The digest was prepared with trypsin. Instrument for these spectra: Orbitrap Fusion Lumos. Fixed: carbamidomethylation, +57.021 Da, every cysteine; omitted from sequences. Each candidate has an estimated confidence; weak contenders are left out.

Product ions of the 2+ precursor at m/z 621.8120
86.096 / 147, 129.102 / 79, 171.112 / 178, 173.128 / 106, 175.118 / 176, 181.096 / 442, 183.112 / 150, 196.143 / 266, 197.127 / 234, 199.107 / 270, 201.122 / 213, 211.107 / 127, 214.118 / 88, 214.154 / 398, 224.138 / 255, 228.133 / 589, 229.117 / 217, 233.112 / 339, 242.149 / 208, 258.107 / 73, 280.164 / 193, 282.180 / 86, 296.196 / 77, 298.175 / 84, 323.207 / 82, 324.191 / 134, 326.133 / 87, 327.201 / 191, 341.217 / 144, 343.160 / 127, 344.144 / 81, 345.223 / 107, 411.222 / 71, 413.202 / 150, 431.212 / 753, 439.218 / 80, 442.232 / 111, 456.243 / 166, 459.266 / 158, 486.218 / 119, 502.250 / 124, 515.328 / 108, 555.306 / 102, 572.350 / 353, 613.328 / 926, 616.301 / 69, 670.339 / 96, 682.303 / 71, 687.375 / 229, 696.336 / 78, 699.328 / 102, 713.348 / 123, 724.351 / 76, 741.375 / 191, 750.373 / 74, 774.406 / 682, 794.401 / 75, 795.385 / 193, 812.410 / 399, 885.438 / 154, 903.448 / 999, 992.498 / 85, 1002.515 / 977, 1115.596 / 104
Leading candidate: LNVEVDAAPTVD [99%]
Modifications: none; Molecular formula: C53H87N13O21; Monoisotopic mass: 1241.6139 Da; Error: -3.6 ppm; Matched intensity: 32%; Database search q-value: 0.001; Neutral mass: 1241.609 Da; Order not shown by the fragments: L1-N2, P9-T10, V11-D12
Explained peaks: [(233.11, "y2"), (431.21, "y4"), (502.25, "y5"), (228.13, "b2"), (327.20, "b3"), (456.24, "b4"), (555.31, "b5"), (670.34, "b6"), (741.38, "b7"), (812.41, "b8"), (413.20, "y4-H2O"), (211.11, "b2-NH3"), (439.22, "b4-NH3"), (724.35, "b7-NH3"), (794.40, "b8-H2O"), (795.39, "b8-NH3"), (992.50, "b10-H2O"), (258.11, "int(DAA)"), (280.16, "int(PTV-H2O)"), (298.18, "int(PTV)"), (326.13, "int(EVD-H2O)"), (343.16, "int(NVE)"), (344.14, "int(EVD)"), (86.10, "Imm-L/I")]